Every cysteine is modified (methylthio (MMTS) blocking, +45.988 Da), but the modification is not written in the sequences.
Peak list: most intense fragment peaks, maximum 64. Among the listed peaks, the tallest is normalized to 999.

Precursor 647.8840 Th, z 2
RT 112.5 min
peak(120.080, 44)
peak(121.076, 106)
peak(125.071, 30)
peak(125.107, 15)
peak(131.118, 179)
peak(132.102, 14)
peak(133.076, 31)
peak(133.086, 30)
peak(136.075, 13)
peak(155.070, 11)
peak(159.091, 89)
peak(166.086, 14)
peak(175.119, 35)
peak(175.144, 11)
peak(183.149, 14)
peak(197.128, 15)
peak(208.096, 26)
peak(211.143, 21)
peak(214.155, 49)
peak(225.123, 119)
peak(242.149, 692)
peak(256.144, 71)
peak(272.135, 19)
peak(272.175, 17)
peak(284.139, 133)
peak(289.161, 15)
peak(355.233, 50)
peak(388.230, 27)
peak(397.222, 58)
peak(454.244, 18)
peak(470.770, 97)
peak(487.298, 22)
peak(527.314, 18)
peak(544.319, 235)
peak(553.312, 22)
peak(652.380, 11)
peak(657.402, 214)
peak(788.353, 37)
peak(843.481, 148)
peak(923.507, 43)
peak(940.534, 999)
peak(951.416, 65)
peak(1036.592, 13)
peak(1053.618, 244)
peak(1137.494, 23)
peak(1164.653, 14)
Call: LQLPWIGVVNR
Reliability: 99%
Modified residues: none
Chemical formula: C61H99N17O14
Calculated mass: 1293.7557 Da
Error: -1.8 ppm
Cleavages seen: 9 of 10
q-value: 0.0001
Observed mass: 1293.753 Da
Residues the ladder does not order: L1-Q2
Matched peaks: 175.119 = y1 +R, 289.161 = y2 +N, 388.230 = y3 +V, 487.298 = y4 +V, 544.319 = y5 +G, 657.402 = y6 +I, 843.481 = y7 +W, 940.534 = y8 +P, 470.770 = y8^2+, 1053.618 = y9 +L, 527.314 = y9^2+, 242.149 = b2 +LQ, 355.233 = b3 +L, 272.135 = y2-NH3, 923.507 = y8-NH3, 1036.592 = y9-NH3, 1164.653 = y10-NH3, 225.123 = b2-NH3, 214.155 = a2, 183.149 = internal LP-CO, 211.143 = internal LP, 256.144 = internal PW-CO, 284.139 = internal PW, 397.222 = internal LPW, 454.244 = internal PWIG, 553.312 = internal PWIGV, 652.380 = internal PWIGVV, 159.091 = imm. W

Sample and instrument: The specimen is from Marchantia polymorpha. The protein sample was treated with trypsin for digestion. Instrument and fragmentation method: Orbitrap Exploris 480, HCD.